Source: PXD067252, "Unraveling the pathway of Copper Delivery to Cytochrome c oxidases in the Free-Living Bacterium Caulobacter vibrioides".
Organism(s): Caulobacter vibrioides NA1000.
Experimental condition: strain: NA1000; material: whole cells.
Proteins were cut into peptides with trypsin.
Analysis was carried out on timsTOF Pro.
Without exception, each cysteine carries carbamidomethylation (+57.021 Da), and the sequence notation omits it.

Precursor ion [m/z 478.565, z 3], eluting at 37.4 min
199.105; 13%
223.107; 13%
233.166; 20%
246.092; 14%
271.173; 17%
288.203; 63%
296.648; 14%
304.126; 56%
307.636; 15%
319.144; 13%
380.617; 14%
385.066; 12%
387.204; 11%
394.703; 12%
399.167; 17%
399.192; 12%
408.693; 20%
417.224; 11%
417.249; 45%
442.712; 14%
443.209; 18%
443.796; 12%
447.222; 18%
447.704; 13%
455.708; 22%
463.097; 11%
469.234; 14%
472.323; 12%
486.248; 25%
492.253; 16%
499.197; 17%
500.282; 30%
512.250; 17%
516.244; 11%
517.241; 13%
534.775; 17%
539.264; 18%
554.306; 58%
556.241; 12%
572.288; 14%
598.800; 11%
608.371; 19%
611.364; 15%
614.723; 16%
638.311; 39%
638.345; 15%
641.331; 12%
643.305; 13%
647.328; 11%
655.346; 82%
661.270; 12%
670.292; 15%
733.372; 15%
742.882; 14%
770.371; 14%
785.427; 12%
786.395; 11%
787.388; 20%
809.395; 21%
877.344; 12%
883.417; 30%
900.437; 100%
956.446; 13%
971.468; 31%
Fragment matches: 288.203 = y(2)+ +LR | 417.249 = y(3)+ +E | 554.306 = y(4)+ +H | 655.346 = y(5)+ +T | 786.395 = y(6)+ +M | 900.437 = y(7)+ +N | 971.468 = y(8)+ +A | 486.248 = y(8)++ | 271.173 = y(2)-NH3+ | 883.417 = y(7)-NH3+ | 516.244 = b(5)-H2O+ | 447.222 = DFLA internal | 499.197 = MTHE internal
Best candidate: SDFLANMTHELR
Confidence in the match: confident
Formula: C61H96N18O20S; Backbone bonds with an ion: 7 of 11; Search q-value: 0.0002; Species: Caulobacter vibrioides; Order not shown by the fragments: S1-L4, L11-R12